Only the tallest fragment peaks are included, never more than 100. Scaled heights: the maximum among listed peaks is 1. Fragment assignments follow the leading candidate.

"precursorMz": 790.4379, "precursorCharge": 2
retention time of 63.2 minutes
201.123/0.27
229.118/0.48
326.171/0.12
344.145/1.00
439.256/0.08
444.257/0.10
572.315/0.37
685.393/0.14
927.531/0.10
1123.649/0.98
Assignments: 444.257 -> y4, 572.315 -> y6 +GA, 685.393 -> y7 +I, 927.531 -> y9 +EI, 1123.649 -> y11 +PV, 229.118 -> b2 +DL, 344.145 -> b3 +D, 201.123 -> a2, 326.171 -> int DIP, 439.256 -> int LDIP
Proposed sequence: DLDIPVEIIGAPTAR
Assignment confidence: 0.99
Molecular formula: C70H118N18O23
Calculated mass: 1578.8617 Da
Mass error: -0.3 ppm
Share of listed intensity explained: 100%
Protein match: Pantothenate synthetase (panC, Q9A6C8)
Location: 166-180
Observed mass: 1578.861 Da

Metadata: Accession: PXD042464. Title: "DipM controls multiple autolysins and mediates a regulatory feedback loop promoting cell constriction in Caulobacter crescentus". The biological material was derived from Caulobacter vibrioides. Recorded for this sample: strain: NA1000 derivative; material: cells; extract: anti-FLAG co-immunoprecipitation after formaldehyde crosslinking. Digestion enzyme: trypsin. The fragmentation method was HCD, and the measurements were made on Q Exactive Plus.